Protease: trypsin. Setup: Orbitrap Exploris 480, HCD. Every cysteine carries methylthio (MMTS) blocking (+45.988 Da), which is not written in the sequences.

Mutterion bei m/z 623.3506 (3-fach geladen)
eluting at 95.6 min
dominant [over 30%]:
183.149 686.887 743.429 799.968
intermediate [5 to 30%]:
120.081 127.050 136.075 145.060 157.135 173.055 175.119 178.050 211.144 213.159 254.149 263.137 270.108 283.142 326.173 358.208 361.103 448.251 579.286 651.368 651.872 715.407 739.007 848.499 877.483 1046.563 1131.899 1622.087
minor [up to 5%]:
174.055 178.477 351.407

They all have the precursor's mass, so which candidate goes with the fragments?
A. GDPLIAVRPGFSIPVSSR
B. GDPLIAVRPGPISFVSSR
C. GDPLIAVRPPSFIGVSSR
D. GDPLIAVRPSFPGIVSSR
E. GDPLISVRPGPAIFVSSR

D, which is GDPLIAVRPSFPGIVSSR. Ion matches (b and y): 10 for A, 10 for B, 10 for C, 12 for D and 8 for E.

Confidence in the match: almost certain
Assignments: 120.081: Imm-F; 145.060: a2+; 173.055: b2+; 175.119: y1+; 183.149: internal PL-CO; 211.144: internal PL; 213.159: internal IV; 270.108: b3+; 326.173: internal DPL; 358.208: y7++; 448.251: y4+; 651.368: y12++; 651.872: y12++ M+1; 686.887: y13++; 715.407: y7+; 743.429: y14++; 799.968: y15++; 848.499: y16++; 1046.563: y10+